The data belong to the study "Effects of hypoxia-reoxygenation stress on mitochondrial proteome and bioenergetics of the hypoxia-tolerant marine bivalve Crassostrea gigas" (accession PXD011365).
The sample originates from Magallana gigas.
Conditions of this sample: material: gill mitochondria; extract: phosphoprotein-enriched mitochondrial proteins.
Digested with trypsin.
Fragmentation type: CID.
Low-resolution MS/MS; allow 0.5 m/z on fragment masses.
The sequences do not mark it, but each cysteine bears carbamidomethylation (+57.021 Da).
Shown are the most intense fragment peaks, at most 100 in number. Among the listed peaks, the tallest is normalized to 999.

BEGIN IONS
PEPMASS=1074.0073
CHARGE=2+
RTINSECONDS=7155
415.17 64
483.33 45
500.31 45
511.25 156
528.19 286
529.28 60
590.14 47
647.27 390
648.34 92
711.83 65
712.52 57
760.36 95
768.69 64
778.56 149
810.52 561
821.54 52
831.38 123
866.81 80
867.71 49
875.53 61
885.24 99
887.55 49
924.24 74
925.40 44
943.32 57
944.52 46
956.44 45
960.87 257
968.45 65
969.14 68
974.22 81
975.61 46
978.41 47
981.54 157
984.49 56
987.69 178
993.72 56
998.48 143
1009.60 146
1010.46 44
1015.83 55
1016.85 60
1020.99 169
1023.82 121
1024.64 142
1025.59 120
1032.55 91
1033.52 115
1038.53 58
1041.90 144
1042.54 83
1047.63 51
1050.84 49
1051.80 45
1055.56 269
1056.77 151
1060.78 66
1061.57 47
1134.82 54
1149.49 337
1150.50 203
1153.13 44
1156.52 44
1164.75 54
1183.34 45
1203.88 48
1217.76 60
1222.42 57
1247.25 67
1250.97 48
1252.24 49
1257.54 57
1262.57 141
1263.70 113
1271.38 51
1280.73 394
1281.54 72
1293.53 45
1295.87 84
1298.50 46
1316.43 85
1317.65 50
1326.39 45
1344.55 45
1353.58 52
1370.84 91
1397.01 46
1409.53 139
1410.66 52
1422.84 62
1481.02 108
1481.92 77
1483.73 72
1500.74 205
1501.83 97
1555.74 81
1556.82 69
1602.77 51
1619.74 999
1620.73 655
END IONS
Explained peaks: 590.14 y4 | 647.27 y5 +G | 760.36 y6 +I | 831.38 y7 +A | 978.41 y8 +M[+15.9949] | 1149.49 y10 +GN | 1262.57 y11 +I | 1409.53 y12 +M[+15.9949] | 1619.74 y14 +PL | 810.52 y14^2+ | 415.17 b4 | 528.19 b5 +I | 998.48 b9 | 1055.56 b10 +G | 1500.74 b14 | 1602.77 y14-NH3 | 511.25 b5-NH3 | 1038.53 b10-NH3 | 1298.50 b12-H2O | 1483.73 b14-NH3 | 500.31 a5 | 981.54 y17^2+ or b9-NH3 | 529.28 b5 13C | 648.34 y5 13C | 1150.50 y10 13C | 1263.70 y11 13C | 1410.66 y12 13C | 1501.83 b14 13C | 1620.73 y14 13C
Leading candidate: NADNIPLM[+15.9949]IGNM[+15.9949]AIGNWDR (near certain)
PTMs: oxidation on M8 and oxidation on M12
Elemental formula: C90H143N27O30S2
Theoretical neutral mass: 2145.9936 Da
Precursor error: +3.0 ppm
Bond coverage: 11 of 18
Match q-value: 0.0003
Precursor neutral mass: 2146.000 Da
Order not shown by the fragments: N1-N4, P6-L7, N16-R19